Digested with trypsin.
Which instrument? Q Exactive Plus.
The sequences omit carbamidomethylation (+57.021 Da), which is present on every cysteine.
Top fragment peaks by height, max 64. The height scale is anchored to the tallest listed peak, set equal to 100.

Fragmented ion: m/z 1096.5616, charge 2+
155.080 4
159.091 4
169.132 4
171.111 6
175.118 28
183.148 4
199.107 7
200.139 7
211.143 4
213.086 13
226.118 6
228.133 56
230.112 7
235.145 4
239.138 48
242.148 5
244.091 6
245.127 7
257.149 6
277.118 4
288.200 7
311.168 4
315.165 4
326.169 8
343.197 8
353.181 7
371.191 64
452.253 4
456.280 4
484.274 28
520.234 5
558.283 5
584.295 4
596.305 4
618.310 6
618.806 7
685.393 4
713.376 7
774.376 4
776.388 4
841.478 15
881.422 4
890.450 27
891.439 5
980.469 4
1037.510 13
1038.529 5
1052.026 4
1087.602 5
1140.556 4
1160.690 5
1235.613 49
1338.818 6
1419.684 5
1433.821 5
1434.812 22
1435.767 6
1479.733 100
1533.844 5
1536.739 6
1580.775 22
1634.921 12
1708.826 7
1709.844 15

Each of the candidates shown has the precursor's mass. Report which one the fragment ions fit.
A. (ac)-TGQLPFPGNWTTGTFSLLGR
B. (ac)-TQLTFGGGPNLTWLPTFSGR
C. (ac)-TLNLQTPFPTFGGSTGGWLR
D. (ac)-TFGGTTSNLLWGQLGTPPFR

C, sequence (ac)-TLNLQTPFPTFGGSTGGWLR.

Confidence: 99%
Ion assignments:
mz,ion
159.091,Imm-W
171.111,int(TP-CO)
175.118,y1
199.107,int(TP)
200.139,int(LN-CO)
228.133,int(LN)
230.112,int(QT)
239.138,b2-H2O
242.148,int(LQ)
245.127,int(PF)
257.149,b2
288.200,y2
343.197,a3
353.181,b3-H2O
371.191,b3
456.280,a4
484.274,b4
618.310,y12^2+
618.806,y12^2+ M+1
713.376,b6
776.388,y7
890.450,y9
1037.510,y10
1235.613,y12
1479.733,y14
1580.775,y15
1708.826,y16